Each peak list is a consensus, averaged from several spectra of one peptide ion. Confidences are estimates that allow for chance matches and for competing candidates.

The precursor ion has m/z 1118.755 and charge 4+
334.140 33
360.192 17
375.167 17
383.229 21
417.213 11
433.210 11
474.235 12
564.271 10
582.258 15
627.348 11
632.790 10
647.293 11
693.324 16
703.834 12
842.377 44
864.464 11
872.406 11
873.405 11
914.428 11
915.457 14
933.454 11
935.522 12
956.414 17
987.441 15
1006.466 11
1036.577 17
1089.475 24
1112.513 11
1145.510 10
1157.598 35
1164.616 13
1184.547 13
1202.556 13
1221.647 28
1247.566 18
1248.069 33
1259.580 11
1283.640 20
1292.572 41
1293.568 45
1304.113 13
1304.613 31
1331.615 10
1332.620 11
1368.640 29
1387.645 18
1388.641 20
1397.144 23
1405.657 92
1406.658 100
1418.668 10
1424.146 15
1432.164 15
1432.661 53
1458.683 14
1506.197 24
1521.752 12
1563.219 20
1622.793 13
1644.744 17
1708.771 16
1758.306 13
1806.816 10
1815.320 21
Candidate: LGWSQYHDTGFIPNN[Deamidated]GPTHENQLGAGAFGGYQVN[Deamidated]PYVGFEM - 70%; else LGWSQYHDTGFIPN[Deamidated]NGPTHENQLGAGAFGGYQVN[Deamidated]PYVGFEM - 10%; else LGWSQYHDTGFIPNNGPTHEN[Deamidated]QLGAGAFGGYQVN[Deamidated]PYVGFEM - 10%
Ion assignments, taking the likeliest candidate: 334.140 is GFE internal; 360.192 is PYV internal; 417.213 is PYVG internal; 433.210 is VGFE internal; 582.258 is y5; 693.324 is PYVGFE internal; 842.377 is y7; 872.406 is b7; 873.405 is b7 iso1; 987.441 is b8; 1145.510 is b10; 1184.547 is y10; 1248.069 is b22^2+; 1292.572 is b11; 1293.568 is b11 iso1; 1304.613 is b23^2+; 1368.640 is b25^2+; 1387.645 is b12-18; 1388.641 is b12-17; 1397.144 is b26^2+; 1405.657 is b12; 1406.658 is b12 iso1; 1424.146 is b27-17^2+; 1432.661 is b27^2+; 1506.197 is b28^2+; 1563.219 is b30^2+; 1644.744 is b31^2+; 1708.771 is b32^2+; 1758.306 is b33^2+; 1806.816 is b34-18^2+

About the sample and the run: This one is from Escherichia coli. Tandem mass spectra were obtained by HCD.